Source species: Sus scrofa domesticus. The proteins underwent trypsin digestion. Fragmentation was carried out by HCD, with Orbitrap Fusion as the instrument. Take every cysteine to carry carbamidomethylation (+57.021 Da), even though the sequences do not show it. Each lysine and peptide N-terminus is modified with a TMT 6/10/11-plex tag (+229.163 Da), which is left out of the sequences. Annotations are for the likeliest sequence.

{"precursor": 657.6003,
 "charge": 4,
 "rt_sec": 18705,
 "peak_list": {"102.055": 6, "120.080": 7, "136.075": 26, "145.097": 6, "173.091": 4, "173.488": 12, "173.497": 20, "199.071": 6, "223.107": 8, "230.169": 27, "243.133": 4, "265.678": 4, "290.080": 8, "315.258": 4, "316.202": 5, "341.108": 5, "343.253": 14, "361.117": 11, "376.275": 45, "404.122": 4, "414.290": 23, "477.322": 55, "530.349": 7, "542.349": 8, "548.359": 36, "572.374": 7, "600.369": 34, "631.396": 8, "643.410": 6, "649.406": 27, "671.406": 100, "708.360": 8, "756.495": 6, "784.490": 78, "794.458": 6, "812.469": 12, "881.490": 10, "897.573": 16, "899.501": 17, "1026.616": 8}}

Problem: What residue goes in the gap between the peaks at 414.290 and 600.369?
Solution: Delta = 186.079; match: tryptophan (W) (residue mass 186.079).

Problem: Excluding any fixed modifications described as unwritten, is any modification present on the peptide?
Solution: Nope.

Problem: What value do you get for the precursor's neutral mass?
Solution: Mass (neutral) 2626.372 Da, computed as (m/z − 1.00728) × 4.

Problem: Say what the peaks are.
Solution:
376.275  y1
477.322  y2
548.359  y3
649.406  y4
812.469  y5
899.501  y6
343.253  b1
414.290  b2
600.369  b3
671.406  b4
784.490  b5
897.573  b6
1026.616  b7
530.349  y3-H2O
265.678  y3-H2O++
631.396  y4-H2O
316.202  y4-H2O++
794.458  y5-H2O
881.490  y6-H2O
315.258  a1
572.374  a3
643.410  a4
756.495  a5
145.097  internal-TA-CO
173.091  internal-TA
243.133  internal-IE
290.080  internal-CE
361.117  internal-CEA
404.122  internal-NCE
102.055  immonium E
136.075  immonium Y
230.169  tag ion

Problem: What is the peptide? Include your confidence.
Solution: LAWALIEDNCEALSYTATK, probability 0.99

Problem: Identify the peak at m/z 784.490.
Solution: The ion observed at m/z 784.490 is b5. It represents the first 5 residues (LAWAL), charge 1+.

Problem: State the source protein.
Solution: Titin (A0A480SN35), residues 22872 to 22890; the same sequence is also encoded elsewhere (other genes: 18).

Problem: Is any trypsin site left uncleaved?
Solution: No, none.

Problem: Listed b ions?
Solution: b1, b2, b3, b4, b5, b6 and b7.